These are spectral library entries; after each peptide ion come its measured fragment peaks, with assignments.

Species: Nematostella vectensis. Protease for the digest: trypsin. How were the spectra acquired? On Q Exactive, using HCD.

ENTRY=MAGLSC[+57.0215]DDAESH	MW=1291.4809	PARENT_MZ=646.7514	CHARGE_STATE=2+
mass  Rel. Int.  label
97.724  28
101.072  66  int(AG-28)
102.056  25  Imm-E
102.258  42
104.054  443  Imm-M
105.066  33
110.072  210  Imm-H
120.081  67
127.087  14
129.066  32  int(AG)
129.103  262
130.069  197
130.086  45
133.044  55  Imm-C(cam)
136.076  63
143.118  244  int(GL-28)
147.077  14
147.114  75
155.082  14
156.077  341  y1
158.064  40
169.098  13
171.114  111  int(GL)
173.129  28  int(LS-28)
175.075  16
175.091  635  a2
181.062  24
185.092  14
187.145  26
201.088  23  int(AE)
201.124  44  int(LS)
203.086  627  b2
203.102  22
212.103  33
213.033  27
214.156  38
215.140  25
216.133  16
225.099  85  y2-18
240.134  28  int(GLS-18)
242.151  82  int(AGL)
243.110  367  y2
243.132  18
244.166  38
248.071  60  int(SC[+57.0215])
258.145  79  int(GLS)
260.107  999  b3
272.176  41
275.171  15
276.066  24  int(C[+57.0215]D)
311.172  34
329.130  36
329.182  48  int(AGLS)
345.197  337  a4
354.140  60  y3-18
358.209  38
361.243  14
363.098  13  int(SC[+57.0215]D)
372.152  104  y3
373.194  57  b4
384.225  15
391.091  29  int(C[+57.0215]DD)
417.141  45  y7^2
442.211  14  b5-18
443.190  144  y4
451.654  15  y8-18^2
457.215  15
460.223  14  b5
460.659  102  y8^2
478.126  44  int(SC[+57.0215]DD)
529.275  14
531.150  14
533.260  33
536.705  61  y10-18^2
549.161  28
558.218  137  y5
581.231  38  y11^2
586.220  38
591.177  15
632.327  14
660.193  33
673.244  197  y6
678.204  64
747.223  14
765.236  35
815.265  28  y7-18
816.247  25
818.411  24
819.403  13
833.276  266  y7
848.304  15
874.301  26
884.287  14
902.300  84  y8-18
920.308  843  y8
1033.379  62
1072.405  47  y10-18
1075.565  15
1090.415  284  y10
1161.454  91  y11
Est. probability: 99%

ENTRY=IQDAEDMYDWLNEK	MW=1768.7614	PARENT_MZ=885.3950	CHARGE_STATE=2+
mass  Rel. Int.  label
129.103  233  y1-18
130.050  40
130.086  92  y1-17
131.119  663
136.076  343  Imm-Y
140.048  50
147.113  144  y1
157.097  50
159.093  142  Imm-W
166.087  40
179.049  38
183.150  55
185.093  125
185.166  118
187.072  109  int(DA)
197.129  90
199.072  48
199.109  45
201.088  51  int(AE)
201.124  107
203.103  44
208.097  165
211.144  41
213.088  47
213.160  153
214.155  49  a2
215.140  101
217.119  423
225.124  429  b2-17
226.083  56
226.120  96
227.067  97  int(ED-18)
227.103  41
228.135  55  int(LN)
229.119  40
230.078  54
240.134  84
242.113  78
242.151  999  b2
244.094  454  int(QD)
244.131  40
245.077  42  int(ED)
253.130  145
258.146  137  y2-18
276.132  70
276.158  102  y2
298.104  95  int(DAE-18)
300.158  52
315.128  172
316.116  168  int(DAE)
326.173  94
340.151  50  b3-17
357.178  670  b3
373.171  159  y3-17
377.146  101
377.186  52
383.140  154
390.199  507  y3
410.140  38  int(DMY)
425.182  39
426.163  39
428.215  173  b4
443.194  111
444.174  93  int(QDAE)
445.231  45
503.285  328  y4
542.177  129
571.252  45
572.237  43
589.265  106
591.297  97
607.274  120
682.289  40
684.338  41
689.363  514  y5
702.352  40
720.358  45
725.250  38
804.392  318  y6
819.843  166  y13-18^2
840.280  46
867.422  144
867.874  47
967.457  414  y7
1034.509  111
1098.496  341  y8
1135.523  38
1139.436  40
1161.550  46
1194.542  56
1213.522  549  y9
1243.651  120
1290.686  48
1342.568  300  y10
1357.619  47
1413.609  271  y11
1511.621  89
1528.630  834  y12
1530.613  43
1639.671  85  y13-17
Est. probability: 99%

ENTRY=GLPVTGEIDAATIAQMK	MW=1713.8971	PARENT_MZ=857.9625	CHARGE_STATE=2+
mass  Rel. Int.  label
120.081  486
129.103  502  y1-18
130.066  160
130.087  121  y1-17
132.081  105
133.044  99
136.076  388
143.118  245  a2
147.113  160  y1
156.077  115
157.098  94
157.135  57
159.078  54
159.092  999
169.098  112
169.134  688
171.113  106  b2
173.129  50
175.120  254
185.056  50
185.130  51
185.166  137
186.125  51
197.129  401
199.181  222
200.104  47
201.124  210
202.083  130
211.145  47
212.104  58
213.161  115
214.119  55
215.140  124
218.184  53
227.176  207
228.135  133
229.120  133
229.156  123
230.078  98
242.150  96
243.134  53
244.094  62
247.109  265
254.152  51
263.141  51
268.166  274  b3
278.154  133  y2
280.167  52  int(PVT-18)
282.182  141
298.175  233  int(PVT)
315.168  177
318.125  97
331.142  53  int(AQM)
332.164  51
341.220  48
357.177  55
385.174  145
388.233  60
406.214  52  y3
448.234  285
477.252  249  y4
484.238  154
498.260  214
499.260  268
563.261  212
596.296  52
611.345  59
612.348  218
641.410  122
669.366  99
690.311  120
691.386  143  y6
723.345  879
726.322  680
762.423  136  y7
763.902  123  y15-18^2
772.907  431  y15^2
810.385  50
822.412  269
833.457  125  y8
839.405  326
841.429  133
865.412  183
882.373  50
891.415  234
892.407  190
910.451  286
948.490  281  y9
950.954  51
964.950  247
998.495  191
1007.505  93
1008.503  140
1030.474  127
1061.568  234  y10
1080.506  51
1190.611  53  y11
1247.632  338  y12
1348.687  500  y13
1447.749  54  y14
Est. probability: 99%

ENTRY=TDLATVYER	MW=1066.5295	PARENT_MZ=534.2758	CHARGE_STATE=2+
mass  Rel. Int.  label
74.061  92  a1
84.045  73  Imm-E-18
84.082  154
86.093  16
86.097  999  Imm-L/I
87.056  31
88.040  23  Imm-D
97.721  30
97.727  22
101.072  65
102.056  95  Imm-E
104.054  27
110.072  171
119.050  17
120.081  435
129.067  27
129.103  382
130.051  19
130.066  23
130.086  20
132.081  20
133.044  78
133.061  16
136.076  201  Imm-Y
141.103  64
143.118  18
147.113  73
155.082  25
156.077  45
157.098  52
157.134  73
159.078  23
159.092  64
165.055  74
169.134  20
171.077  60
171.113  19
172.073  20
173.056  20
173.129  71
175.120  127  y1
182.082  189
183.113  27
185.129  55
187.087  18
189.088  62  a2
193.098  20
197.129  54
199.181  50
201.124  203
211.107  17
212.104  17
215.141  58
216.114  19
217.082  214  b2
223.156  17
227.176  25
229.119  87
229.156  20
232.113  23
249.124  86
253.130  70
254.149  18
255.147  24
269.119  20
276.168  30
277.120  63
304.166  26  y2
313.152  23
327.164  16
330.167  62  b3
380.195  19
381.189  22
385.177  19
394.193  23
400.183  80
405.211  21
467.226  66  y3
469.219  65
477.321  18
478.225  58
525.763  50  p-17^2
548.358  49
553.311  279
566.290  77  y4
596.319  138
626.274  30
633.322  111
640.342  30
667.343  217  y5
695.331  24
720.367  48  y6-18
738.384  185  y6
762.361  52
767.372  20
773.369  26
851.471  89  y7
886.453  17
897.445  20
910.437  30
Est. probability: 99%